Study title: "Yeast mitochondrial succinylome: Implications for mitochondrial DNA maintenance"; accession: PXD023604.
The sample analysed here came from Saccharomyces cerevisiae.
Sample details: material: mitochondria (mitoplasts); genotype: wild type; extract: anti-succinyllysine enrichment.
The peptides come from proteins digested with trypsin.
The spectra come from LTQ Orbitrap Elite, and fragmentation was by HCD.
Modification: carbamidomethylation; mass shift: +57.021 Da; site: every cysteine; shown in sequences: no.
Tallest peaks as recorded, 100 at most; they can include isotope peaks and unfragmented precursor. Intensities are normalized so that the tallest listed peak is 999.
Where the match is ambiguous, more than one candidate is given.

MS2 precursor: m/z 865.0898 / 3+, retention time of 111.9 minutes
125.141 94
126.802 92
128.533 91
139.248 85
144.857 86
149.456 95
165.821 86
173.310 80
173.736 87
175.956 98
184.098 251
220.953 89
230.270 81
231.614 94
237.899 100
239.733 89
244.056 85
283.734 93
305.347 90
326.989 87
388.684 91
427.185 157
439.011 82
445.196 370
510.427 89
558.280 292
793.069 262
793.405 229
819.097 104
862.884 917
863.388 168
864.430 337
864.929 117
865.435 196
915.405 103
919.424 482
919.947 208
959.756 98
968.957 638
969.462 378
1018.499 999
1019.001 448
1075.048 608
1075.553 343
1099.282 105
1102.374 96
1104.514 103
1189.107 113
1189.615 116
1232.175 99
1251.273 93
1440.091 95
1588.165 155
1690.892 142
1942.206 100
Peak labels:
y(15)^2+	862.88
y(16)^2+	919.42
y(17)^2+	968.96
y(18)^2+	1018.50
y(19)^2+	1075.05
y(20)^2+	1189.11
y(20)^3+	793.07
b(3)	445.20
b(4)	558.28
b(3)-H2O	427.19
y(20)^3+ 13C	793.41
y(15)^2+ 13C	863.39
y(17)^2+ 13C	969.46
y(18)^2+ 13C	1019.00
y(19)^2+ 13C	1075.55
y(20)^2+ 13C	1189.62
Suggested sequence: DTK[Succinyl]LVVLPNHEEGEVVEEEAEK - fairly high
Mass error: +1.3 ppm; Intensity explained: 60%; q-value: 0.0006; Protein match: Heat shock protein 78, mitochondrial (HSP78, P33416); Organism: Saccharomyces cerevisiae; Measured neutral mass: 2592.248 Da